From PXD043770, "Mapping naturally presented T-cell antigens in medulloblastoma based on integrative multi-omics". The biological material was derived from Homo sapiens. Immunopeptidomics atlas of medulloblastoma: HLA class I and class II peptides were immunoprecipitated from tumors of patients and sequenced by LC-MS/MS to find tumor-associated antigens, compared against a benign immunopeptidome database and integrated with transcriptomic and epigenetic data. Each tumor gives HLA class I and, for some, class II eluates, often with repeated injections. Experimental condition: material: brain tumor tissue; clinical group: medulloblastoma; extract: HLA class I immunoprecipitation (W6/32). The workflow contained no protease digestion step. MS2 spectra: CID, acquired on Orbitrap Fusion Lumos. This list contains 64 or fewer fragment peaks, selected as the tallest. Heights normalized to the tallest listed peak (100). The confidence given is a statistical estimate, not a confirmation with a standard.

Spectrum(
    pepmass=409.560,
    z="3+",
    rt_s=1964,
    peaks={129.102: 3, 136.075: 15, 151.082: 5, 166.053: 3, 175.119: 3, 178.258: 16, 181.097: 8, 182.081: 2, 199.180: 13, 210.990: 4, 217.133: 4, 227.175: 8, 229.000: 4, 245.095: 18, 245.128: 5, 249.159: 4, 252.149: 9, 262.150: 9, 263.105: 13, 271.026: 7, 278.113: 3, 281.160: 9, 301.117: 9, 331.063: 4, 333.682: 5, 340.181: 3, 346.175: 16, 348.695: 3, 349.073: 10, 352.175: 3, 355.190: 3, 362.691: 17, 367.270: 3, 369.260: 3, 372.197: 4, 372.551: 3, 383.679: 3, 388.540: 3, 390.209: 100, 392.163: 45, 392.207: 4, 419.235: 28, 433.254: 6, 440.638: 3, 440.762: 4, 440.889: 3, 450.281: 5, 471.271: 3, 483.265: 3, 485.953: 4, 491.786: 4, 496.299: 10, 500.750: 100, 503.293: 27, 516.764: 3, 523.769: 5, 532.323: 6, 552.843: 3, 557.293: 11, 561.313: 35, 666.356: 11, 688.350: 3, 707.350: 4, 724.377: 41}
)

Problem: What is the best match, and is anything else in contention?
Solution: RIYQYIQSR
Match confidence: near certain

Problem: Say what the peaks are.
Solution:
Y immonium 136.08
y1 175.12
b3++ 217.13
y4++ 252.15
y2 262.15
b4++ 281.16
y5++ 333.68
b5++ 362.69
y3-H2O 372.20
y3 390.21
b6++ 419.24
b3 433.25
b7++ 483.27
y4 503.29
b4 561.31
y5 666.36
b5-NH3 707.35
b5 724.38

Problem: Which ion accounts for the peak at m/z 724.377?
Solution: Assignment for m/z 724.377: b5, i.e. the first 5 residues (RIYQY), charge 1+.

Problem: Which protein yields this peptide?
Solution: Dual specificity tyrosine-phosphorylation-regulated kinase 1A (DYRK1A, Q13627), residues 317 to 325; the same sequence is also encoded elsewhere (other genes: 1).

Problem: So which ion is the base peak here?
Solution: m/z 390.209: y3, the last 3 residues (QSR), charge 1+.